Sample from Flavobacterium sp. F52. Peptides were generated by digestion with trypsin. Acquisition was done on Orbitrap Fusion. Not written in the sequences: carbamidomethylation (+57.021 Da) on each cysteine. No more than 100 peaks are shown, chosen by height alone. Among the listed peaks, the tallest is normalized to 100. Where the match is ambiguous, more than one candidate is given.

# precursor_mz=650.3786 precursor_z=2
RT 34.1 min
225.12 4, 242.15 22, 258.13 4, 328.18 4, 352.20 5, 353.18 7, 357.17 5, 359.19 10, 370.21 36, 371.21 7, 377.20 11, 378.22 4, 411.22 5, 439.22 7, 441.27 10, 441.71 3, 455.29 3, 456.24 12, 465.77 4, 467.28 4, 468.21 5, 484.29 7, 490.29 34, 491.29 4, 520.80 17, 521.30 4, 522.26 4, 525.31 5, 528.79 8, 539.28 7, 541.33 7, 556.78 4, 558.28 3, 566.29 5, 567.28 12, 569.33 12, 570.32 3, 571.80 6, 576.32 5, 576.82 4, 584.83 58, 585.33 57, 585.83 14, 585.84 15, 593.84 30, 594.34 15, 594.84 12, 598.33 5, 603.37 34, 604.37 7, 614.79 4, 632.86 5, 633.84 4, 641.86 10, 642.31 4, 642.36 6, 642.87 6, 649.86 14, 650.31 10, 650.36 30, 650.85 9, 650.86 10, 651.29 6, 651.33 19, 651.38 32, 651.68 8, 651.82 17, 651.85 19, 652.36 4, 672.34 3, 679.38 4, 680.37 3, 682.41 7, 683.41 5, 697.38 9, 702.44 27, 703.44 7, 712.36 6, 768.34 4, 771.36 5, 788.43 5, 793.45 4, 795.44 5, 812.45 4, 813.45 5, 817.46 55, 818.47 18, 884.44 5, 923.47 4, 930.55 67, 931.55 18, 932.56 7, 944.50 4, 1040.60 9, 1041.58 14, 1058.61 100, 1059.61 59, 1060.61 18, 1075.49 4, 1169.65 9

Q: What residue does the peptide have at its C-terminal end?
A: The residue is lysine (K).

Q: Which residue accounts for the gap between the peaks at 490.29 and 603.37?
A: Observed difference: 113.08. Matching residue: leucine or isoleucine (L/I). Residue mass: 113.08.

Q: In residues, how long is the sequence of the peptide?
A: Length: 11 residues.

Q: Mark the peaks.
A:
377.20 y3 +ETK
490.29 y4 +I
603.37 y5 +I
702.44 y6 +V
817.46 y7 +D
930.55 y8 +L
465.77 y8^2
1058.61 y9 +Q
593.84 y10^2 +Q
242.15 b2 +IQ
370.21 b3 +Q
598.33 b5 +LD
697.38 b6 +V
359.19 y3-H2O
1040.60 y9-H2O
1041.58 y9-NH3
520.80 y9-H2O^2
1169.65 y10-NH3
584.83 y10-H2O^2
225.12 b2-NH3
352.20 b3-H2O
353.18 b3-NH3
679.38 b6-H2O
793.45 b7-NH3
641.86 precursor-NH3^2
328.18 internal LDV
357.17 internal QLD
456.24 internal QLDV
371.21 b3 13C
491.29 y4 13C
521.30 y9-H2O^2 13C
585.33 y10-H2O^2 13C
585.83 y10-H2O^2 13C2
585.84 y10-H2O^2 13C2
594.34 y10^2 13C
594.84 y10^2 13C2
604.37 y5 13C
642.36 precursor-NH3^2 13C
642.87 precursor-NH3^2 13C2
703.44 y6 13C
818.47 y7 13C
931.55 y8 13C
932.56 y8 13C2
1059.61 y9 13C
1060.61 y9 13C2

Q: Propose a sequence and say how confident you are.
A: IQQLDVIIETK
Reliability: near certain, 99%